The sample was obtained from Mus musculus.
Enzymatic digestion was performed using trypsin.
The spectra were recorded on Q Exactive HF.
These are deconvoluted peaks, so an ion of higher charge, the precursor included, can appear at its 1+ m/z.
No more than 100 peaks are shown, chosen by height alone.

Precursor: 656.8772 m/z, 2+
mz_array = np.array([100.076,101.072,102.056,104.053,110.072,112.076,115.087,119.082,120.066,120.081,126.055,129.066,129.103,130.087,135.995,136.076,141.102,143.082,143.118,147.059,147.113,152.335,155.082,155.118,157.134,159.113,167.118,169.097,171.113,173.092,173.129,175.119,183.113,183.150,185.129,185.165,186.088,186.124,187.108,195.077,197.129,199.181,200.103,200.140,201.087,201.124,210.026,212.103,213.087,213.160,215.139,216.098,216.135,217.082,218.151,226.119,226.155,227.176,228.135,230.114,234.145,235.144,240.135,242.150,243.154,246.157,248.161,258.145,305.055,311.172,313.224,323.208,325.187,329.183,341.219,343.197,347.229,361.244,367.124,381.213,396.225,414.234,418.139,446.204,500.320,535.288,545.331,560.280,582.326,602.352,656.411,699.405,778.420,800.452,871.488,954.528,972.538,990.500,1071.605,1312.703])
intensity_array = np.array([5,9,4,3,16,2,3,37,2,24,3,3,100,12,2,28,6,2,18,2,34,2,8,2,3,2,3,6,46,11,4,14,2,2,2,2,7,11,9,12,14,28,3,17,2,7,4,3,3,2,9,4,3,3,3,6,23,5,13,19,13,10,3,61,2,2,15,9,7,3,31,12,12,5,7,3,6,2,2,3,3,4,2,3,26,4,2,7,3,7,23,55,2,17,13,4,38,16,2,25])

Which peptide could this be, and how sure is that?
LGAVTATPGPTSLK, 0.95

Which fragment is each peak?
| m/z | ion |
|---|---|
| 129.103 | y1-H2O |
| 130.087 | y1-NH3 |
| 143.118 | a2 |
| 147.113 | y1 |
| 171.113 | b2 |
| 228.135 | int GAV |
| 242.150 | b3 |
| 243.154 | b3 13C |
| 313.224 | a4 |
| 323.208 | b4-H2O |
| 329.183 | int GAVT |
| 341.219 | b4 |
| 343.197 | int AVTA |
| 347.229 | y3 |
| 545.331 | y5 |
| 602.352 | y6 |
| 699.405 | y7 |
| 800.452 | y8 |
| 871.488 | y9 |
| 954.528 | y10-H2O |
| 972.538 | y10 |
| 1071.605 | y11 |

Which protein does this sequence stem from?
Zinc finger protein 512 (Znf512, Q69Z99), residues 5 to 18 (other genes whose proteins hold it: 1).

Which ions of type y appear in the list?
y1, y3, y5, y6, y7, y8, y9, y10 and y11.